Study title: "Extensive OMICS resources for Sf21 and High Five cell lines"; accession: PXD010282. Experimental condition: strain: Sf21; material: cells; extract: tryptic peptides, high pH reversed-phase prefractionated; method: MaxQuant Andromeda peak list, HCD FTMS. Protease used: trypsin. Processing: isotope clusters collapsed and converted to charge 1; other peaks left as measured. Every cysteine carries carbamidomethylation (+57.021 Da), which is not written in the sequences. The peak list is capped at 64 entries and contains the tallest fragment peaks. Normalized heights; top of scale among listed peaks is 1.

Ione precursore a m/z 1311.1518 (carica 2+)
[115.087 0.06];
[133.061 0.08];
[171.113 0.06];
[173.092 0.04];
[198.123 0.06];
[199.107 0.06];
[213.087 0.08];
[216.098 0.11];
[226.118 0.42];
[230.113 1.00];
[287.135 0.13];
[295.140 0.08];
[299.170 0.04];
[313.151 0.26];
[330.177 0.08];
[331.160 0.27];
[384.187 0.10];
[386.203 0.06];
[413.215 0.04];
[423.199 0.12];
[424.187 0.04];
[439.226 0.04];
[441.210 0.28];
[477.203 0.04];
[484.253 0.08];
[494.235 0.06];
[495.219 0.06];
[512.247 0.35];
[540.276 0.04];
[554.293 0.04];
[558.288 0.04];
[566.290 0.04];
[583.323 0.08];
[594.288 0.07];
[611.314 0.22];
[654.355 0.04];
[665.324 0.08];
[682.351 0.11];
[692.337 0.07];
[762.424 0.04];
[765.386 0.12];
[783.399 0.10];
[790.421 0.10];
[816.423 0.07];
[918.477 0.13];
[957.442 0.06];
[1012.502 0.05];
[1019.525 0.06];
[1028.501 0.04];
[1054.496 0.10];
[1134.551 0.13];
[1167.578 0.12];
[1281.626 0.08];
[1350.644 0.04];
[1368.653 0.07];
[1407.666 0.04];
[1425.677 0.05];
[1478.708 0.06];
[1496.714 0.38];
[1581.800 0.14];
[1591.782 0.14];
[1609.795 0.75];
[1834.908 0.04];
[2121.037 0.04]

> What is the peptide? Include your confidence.
GGLNTPLHQTDFSGALPQSQAVATPN (very high)

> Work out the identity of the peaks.
230.113 y2, 1609.795 b16, 226.118 int PQ, 1496.714 b15, 512.247 int PQSQA, 441.210 int PQSQ, 331.160 y3, 313.151 y3-H2O, 611.314 int PQSQAV, 1581.800 a16, 1591.782 b16-H2O, 1134.551 b11, 287.135 int SQA, 918.477 b9, 216.098 int NT, 682.351 y7-H2O, 384.187 y4-H2O, 790.421 b8, 213.087 y2-NH3, 1281.626 b12, 133.061 y1, 1368.653 b13, 692.337 int PLHQTD, 171.113 int GL, 1019.525 b10, 386.203 int GLNT, 198.123 int PQ-CO, 1478.708 b15-H2O, 199.107 int TP, 1012.502 y10, 1425.677 b14, 554.293 y6-H2O, 540.276 b6, 1834.908 b18, 2121.037 b21, 299.170 int QAV, 1350.644 b13-H2O, 762.424 a8, 1407.666 b14-H2O, 173.092 int AT

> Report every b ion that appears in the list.
b6, b8, b9, b10, b11, b12, b13, b14, b15, b16, b18 and b21.